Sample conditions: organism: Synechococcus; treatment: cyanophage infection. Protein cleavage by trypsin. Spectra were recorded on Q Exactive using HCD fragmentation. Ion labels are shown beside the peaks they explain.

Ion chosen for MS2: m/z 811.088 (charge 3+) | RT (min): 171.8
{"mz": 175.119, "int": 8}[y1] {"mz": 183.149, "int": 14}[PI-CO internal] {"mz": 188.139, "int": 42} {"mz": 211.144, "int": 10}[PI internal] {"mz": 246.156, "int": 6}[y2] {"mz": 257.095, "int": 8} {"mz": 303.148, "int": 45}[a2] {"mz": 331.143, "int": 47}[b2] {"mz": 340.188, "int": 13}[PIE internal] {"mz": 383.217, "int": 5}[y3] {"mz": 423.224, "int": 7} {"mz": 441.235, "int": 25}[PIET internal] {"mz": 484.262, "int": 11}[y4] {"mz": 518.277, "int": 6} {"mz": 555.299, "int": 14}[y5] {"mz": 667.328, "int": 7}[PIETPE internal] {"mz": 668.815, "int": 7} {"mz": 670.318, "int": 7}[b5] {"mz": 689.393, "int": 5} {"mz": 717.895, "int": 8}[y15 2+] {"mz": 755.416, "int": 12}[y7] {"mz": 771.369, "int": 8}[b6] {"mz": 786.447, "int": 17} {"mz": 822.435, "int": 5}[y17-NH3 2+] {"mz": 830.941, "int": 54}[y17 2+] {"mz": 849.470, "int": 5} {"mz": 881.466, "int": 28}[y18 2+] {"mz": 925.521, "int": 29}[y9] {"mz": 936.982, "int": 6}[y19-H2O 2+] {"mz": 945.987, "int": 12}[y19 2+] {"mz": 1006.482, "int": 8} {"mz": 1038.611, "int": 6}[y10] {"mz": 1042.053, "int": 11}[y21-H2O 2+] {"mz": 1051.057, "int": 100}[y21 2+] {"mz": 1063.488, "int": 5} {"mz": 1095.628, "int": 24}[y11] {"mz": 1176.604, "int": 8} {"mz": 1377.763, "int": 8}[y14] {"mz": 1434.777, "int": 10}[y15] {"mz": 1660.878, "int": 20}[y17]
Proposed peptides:
- (cam)-IC(cam)PIETPEGPNAGLIGSLATHAR - 80%
Neutral mass: 2430.242 Da